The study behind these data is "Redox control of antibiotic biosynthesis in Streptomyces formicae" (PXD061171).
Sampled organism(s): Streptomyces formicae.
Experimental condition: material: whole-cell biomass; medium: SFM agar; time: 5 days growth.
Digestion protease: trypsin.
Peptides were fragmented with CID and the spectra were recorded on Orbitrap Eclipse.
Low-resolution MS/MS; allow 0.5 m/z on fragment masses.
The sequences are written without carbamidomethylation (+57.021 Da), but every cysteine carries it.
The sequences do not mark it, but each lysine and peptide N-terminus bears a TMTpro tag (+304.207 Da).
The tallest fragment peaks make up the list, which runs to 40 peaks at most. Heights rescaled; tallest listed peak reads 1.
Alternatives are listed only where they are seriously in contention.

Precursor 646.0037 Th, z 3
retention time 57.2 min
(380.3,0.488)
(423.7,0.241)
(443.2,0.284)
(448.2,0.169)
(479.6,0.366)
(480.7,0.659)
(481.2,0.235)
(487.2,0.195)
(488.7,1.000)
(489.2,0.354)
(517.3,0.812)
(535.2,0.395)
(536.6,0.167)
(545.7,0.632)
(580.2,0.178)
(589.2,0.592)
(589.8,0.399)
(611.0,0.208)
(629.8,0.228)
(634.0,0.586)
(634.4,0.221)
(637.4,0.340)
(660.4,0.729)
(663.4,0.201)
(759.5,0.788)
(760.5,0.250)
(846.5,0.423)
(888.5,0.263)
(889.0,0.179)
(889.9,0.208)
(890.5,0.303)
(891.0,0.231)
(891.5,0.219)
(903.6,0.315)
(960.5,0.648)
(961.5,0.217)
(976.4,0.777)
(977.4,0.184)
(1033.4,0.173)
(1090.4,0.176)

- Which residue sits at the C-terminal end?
  Arginine, i.e. R.

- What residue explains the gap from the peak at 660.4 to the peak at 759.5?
  The step is 99.1; valine (V) has residue mass 99.1 and matches it.

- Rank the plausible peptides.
    ELIVSGGPDTQSDGTR: high

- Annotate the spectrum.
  [(448.2, "y4"), (535.2, "y5"), (663.4, "y6"), (976.4, "y9"), (488.7, "y9++"), (1033.4, "y10"), (517.3, "y10++"), (1090.4, "y11"), (545.7, "y11++"), (589.2, "y12++"), (660.4, "b3"), (759.5, "b4"), (846.5, "b5"), (423.7, "b5++"), (903.6, "b6"), (960.5, "b7"), (637.4, "b10++"), (580.2, "y12-H2O++"), (629.8, "y13-H2O++"), (760.5, "b4 isotope"), (961.5, "b7 isotope"), (977.4, "y9 isotope")]

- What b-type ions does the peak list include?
  b3, b4, b5, b6, b7 and b10.

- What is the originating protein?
  NADH-quinone oxidoreductase subunit H (nuoH, A0A291QDP1), residues 436 to 451.